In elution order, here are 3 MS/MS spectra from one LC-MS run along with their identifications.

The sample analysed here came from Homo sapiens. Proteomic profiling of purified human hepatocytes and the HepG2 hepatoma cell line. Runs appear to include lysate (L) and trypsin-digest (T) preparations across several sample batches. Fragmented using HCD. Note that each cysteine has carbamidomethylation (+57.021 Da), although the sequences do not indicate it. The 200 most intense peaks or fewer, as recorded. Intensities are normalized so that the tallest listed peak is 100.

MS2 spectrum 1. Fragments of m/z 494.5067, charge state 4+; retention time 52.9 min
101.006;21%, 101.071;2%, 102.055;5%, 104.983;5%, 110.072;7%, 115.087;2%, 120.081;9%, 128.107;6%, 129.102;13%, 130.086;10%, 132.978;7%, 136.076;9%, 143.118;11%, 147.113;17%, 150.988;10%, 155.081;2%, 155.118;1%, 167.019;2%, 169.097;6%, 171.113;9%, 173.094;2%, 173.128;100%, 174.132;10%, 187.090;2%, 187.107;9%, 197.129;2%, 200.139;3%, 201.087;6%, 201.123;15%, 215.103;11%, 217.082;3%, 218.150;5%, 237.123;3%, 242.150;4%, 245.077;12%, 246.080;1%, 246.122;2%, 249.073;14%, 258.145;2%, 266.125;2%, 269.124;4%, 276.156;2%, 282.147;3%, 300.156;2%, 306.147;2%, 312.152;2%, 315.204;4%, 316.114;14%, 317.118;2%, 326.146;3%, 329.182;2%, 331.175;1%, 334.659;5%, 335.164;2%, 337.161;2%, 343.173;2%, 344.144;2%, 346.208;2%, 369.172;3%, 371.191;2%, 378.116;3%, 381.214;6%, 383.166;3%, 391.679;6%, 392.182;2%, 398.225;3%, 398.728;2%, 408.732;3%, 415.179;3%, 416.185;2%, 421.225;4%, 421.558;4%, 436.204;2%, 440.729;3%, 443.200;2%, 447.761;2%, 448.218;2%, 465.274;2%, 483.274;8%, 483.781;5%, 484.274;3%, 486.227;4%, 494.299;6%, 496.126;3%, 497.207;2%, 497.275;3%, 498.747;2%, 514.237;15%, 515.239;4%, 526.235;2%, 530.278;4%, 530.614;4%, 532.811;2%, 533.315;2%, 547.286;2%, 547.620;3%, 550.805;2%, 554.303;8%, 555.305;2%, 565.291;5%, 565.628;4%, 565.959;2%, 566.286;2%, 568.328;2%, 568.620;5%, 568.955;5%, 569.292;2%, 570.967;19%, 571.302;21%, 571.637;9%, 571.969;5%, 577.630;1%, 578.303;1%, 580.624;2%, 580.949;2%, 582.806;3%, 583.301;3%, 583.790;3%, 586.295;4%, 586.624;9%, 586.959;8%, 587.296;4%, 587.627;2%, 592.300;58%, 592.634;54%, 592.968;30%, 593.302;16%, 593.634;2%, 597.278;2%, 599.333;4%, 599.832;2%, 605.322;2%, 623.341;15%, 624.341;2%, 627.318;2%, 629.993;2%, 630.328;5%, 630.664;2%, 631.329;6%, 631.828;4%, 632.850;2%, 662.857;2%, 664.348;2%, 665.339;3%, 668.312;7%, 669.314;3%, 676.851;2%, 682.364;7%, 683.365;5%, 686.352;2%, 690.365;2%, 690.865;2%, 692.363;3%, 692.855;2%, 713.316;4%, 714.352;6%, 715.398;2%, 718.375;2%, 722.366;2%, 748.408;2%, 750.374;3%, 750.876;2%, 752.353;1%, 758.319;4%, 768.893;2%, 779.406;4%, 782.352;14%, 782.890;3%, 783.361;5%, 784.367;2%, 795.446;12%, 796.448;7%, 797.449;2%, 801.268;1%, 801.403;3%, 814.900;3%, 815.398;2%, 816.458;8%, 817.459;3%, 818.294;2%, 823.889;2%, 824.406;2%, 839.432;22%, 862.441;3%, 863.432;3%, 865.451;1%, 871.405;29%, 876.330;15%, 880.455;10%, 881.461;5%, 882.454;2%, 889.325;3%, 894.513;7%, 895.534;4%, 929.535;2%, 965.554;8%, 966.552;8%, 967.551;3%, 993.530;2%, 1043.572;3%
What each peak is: 147.113 y1 +K, 276.156 y2 +E, 779.406 y6, 880.455 y7 +T, 440.729 y7^2, 993.530 y8 +I, 497.275 y8^2, 582.806 y10^2 +GN, 631.329 y11^2 +P, 421.225 y11^3, 530.278 y14^3 +RGN, 568.620 y15^3 +D, 592.300 y16^3 +A, 629.993 y17^3 +L, 201.123 b2 +SL, 714.352 b7, 129.102 y1-18, 130.086 y1-17, 258.145 y2-18, 816.458 y7-64, 862.441 y7-18, 863.432 y7-17, 408.732 y7-64^2, 929.535 y8-64, 465.274 y8-64^2, 550.805 y10-64^2, 599.333 y11-64^2, 369.172 b4-18, 173.128 a2, 686.352 a7, 269.124 internal-GNP, 300.156 internal-LAD, 326.146 internal-GNPG, 329.182 internal-NIT, 343.173 internal-ADR, 383.166 internal-NPGN, 443.200 internal-DRGN, 102.055 imm E, 174.132 a2 M+1, 421.558 y11^3 M+1, 530.614 y14^3 M+1, 568.955 y15^3 M+1, 569.292 y15^3 M+2, 592.634 y16^3 M+1, 592.968 y16^3 M+2, 593.302 y16^3 M+3, 599.832 y11-64^2 M+1, 631.828 y11^2 M+1, 817.459 y7-64 M+1, 881.461 y7 M+1
Call: SLADRGNPGNITSRLM[Oxidation]EK, 0.99
Elemental formula: C80H139N27O29S
Mass error: +1.2 ppm
Organism: Homo sapiens

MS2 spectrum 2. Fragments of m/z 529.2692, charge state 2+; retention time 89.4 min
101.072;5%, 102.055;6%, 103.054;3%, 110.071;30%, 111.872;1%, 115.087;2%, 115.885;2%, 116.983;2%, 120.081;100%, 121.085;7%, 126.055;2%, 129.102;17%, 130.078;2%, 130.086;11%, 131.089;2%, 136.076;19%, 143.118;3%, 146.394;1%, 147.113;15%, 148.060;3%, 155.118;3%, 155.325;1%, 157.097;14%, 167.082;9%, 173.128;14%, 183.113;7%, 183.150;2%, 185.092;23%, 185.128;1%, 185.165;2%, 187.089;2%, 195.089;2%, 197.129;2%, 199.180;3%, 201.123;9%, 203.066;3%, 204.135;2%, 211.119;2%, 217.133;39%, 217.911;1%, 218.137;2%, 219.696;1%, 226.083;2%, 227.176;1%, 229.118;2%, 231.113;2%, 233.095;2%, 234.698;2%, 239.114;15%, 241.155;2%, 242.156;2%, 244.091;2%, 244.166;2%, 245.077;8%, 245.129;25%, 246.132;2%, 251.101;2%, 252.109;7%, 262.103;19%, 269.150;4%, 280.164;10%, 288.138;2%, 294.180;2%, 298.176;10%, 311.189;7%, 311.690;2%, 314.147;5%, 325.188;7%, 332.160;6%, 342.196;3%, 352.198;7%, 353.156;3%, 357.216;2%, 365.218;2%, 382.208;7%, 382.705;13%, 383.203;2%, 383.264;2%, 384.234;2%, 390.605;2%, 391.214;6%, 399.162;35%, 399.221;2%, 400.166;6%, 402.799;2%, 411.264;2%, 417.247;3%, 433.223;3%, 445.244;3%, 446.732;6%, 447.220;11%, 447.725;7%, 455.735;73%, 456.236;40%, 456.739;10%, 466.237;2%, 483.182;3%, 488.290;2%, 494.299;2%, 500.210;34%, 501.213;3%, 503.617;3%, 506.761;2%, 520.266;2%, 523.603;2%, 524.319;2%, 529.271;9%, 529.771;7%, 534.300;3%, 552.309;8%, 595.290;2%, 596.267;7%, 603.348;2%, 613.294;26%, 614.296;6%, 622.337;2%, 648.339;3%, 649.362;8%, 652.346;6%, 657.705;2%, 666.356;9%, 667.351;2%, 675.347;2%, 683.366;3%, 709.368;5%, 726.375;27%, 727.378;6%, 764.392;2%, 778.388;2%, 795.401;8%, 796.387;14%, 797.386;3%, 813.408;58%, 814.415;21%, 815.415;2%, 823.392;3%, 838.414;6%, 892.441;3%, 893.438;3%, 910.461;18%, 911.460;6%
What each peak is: 148.060 y1 +E, 262.103 y2 +N, 399.162 y3 +H, 500.210 y4 +T, 613.294 y5 +L, 726.375 y6 +L, 813.408 y7 +S, 245.129 b2 +FP, 332.160 b3 +S, 445.244 b4 +L, 244.091 y2-18, 245.077 y2-17, 483.182 y4-17, 596.267 y5-17, 795.401 y7-18, 796.387 y7-17, 447.220 y8-17^2, 314.147 b3-18, 217.133 a2, 417.247 a4, 520.266 precursor-18^2, 529.271 precursor^2, 157.097 internal-PS-28, 167.082 internal-PS-18, 173.128 internal-SL-28, 183.113 internal-SL-18, 185.092 internal-PS, 199.180 internal-LL-28, 201.123 internal-SL, 211.119 internal-TH-28, 227.176 internal-LL, 239.114 internal-TH, 252.109 internal-HN, 280.164 internal-PSL-18, 298.176 internal-PSL, 352.198 internal-LTH, 353.156 internal-THN, 466.237 internal-LTHN, 649.362 internal-PSLLTH, 102.055 imm E, 110.071 imm H, 120.081 imm F, 121.085 imm F M+1, 218.137 a2 M+1, 246.132 b2 M+1, 400.166 y3 M+1, 447.725 y8-17^2 M+1, 501.213 y4 M+1, 529.771 precursor^2 M+1, 614.296 y5 M+1, 727.378 y6 M+1, 797.386 y7-17 M+1, 814.415 y7 M+1, 815.415 y7 M+2
Call: FPSLLTHNE, 0.99
Elemental formula: C48H72N12O15
Mass error: -0.2 ppm
Organism: Homo sapiens

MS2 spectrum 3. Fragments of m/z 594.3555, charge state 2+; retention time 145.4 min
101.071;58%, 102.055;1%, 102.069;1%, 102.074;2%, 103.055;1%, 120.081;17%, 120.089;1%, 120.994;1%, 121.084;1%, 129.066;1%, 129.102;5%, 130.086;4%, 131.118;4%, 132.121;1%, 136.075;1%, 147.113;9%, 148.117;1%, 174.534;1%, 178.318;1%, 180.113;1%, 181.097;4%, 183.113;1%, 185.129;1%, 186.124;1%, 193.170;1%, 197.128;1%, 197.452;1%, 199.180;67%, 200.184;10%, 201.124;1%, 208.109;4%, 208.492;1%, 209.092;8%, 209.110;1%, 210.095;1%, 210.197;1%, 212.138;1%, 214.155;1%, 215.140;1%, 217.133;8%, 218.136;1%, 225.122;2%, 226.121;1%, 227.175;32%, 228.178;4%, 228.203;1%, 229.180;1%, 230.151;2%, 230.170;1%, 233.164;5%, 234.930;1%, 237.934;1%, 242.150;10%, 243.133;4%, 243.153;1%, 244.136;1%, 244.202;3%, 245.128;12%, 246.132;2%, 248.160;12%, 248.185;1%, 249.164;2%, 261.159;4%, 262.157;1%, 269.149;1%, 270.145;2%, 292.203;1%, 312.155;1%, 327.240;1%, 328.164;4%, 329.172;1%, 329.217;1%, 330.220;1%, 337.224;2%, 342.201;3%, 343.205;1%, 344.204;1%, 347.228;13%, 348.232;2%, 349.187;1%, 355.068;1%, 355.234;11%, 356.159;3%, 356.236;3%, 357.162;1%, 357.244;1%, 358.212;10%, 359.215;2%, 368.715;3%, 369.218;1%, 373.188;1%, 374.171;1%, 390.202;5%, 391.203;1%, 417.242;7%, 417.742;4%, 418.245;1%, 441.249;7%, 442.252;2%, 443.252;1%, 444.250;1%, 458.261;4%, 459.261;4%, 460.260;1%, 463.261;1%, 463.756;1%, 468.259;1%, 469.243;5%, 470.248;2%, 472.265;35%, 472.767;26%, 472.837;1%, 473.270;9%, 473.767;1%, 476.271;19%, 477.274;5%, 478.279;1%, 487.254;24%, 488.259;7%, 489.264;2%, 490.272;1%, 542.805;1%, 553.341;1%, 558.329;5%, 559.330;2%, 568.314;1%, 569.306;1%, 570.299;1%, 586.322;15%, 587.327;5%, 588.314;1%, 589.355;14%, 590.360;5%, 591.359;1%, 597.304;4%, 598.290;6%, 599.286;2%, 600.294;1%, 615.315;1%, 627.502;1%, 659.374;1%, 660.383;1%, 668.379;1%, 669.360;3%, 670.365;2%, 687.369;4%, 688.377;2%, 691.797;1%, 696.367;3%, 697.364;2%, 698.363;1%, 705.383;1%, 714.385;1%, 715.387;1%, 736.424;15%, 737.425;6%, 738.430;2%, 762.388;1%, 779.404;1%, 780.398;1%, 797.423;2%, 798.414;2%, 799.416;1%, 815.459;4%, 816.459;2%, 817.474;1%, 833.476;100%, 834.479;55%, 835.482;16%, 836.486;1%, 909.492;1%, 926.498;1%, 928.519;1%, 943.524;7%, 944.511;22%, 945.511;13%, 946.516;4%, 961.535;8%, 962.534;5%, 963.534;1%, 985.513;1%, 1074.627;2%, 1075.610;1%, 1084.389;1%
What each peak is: 147.113 y1 +K, 248.160 y2 +T, 347.228 y3 +V, 476.271 y4 +E, 589.355 y5 +L, 736.424 y6 +F, 368.715 y6^2, 833.476 y7 +P, 417.242 y7^2, 961.535 y8 +Q, 1074.627 y9 +L, 227.175 b2 +LL, 355.234 b3 +Q, 129.102 y1-18, 130.086 y1-17, 230.151 y2-18, 329.217 y3-18, 458.261 y4-18, 815.459 y7-18, 943.524 y8-18, 944.511 y8-17, 472.265 y8-18^2, 337.224 b3-18, 199.180 a2, 327.240 a3, 183.113 internal-VT-18, 201.124 internal-VT, 214.155 internal-LQ-28, 215.140 internal-LE-28, 217.133 internal-PF-28, 225.122 internal-LE-18, 226.121 internal-QP, 233.164 internal-FL-28, 242.150 internal-LQ, 243.133 internal-LE, 245.128 internal-PF, 261.159 internal-FL, 342.201 internal-LEV, 358.212 internal-PFL, 373.188 internal-QPF, 390.202 internal-FLE, 443.252 internal-LEVT, 487.254 internal-PFLE, 586.322 internal-PFLEV, 687.369 internal-PFLEVT, 101.071 imm Q, 102.055 imm E, 120.081 imm F, 102.074 imm Q M+1, 121.084 imm F M+1, 148.117 y1 M+1, 200.184 a2 M+1, 218.136 internal-PF-28 M+1, 228.178 b2 M+1, 229.180 b2 M+2, 243.153 internal-LQ M+1, 244.136 internal-LE M+1, 246.132 internal-PF M+1, 249.164 y2 M+1, 343.205 internal-LEV M+1, 348.232 y3 M+1, 356.236 b3 M+1, 359.215 internal-PFL M+1, 369.218 y6^2 M+1, 391.203 internal-FLE M+1, 417.742 y7^2 M+1, 418.245 y7^2 M+2, 472.767 y8-18^2 M+1, 473.270 y8-18^2 M+2, 477.274 y4 M+1, 478.279 y4 M+2, 488.259 internal-PFLE M+1, 489.264 internal-PFLE M+2, 490.272 internal-PFLE M+3, 587.327 internal-PFLEV M+1, 590.360 y5 M+1, 591.359 y5 M+2, 688.377 internal-PFLEVT M+1, 737.425 y6 M+1, 738.430 y6 M+2, 816.459 y7-18 M+1, 834.479 y7 M+1, 835.482 y7 M+2, 836.486 y7 M+3, 945.511 y8-17 M+1, 946.516 y8-17 M+2, 962.534 y8 M+1, 963.534 y8 M+2
Call: LLQPFLEVTK, 0.99
Elemental formula: C57H94N12O15
Mass error: +0.2 ppm
Organism: Homo sapiens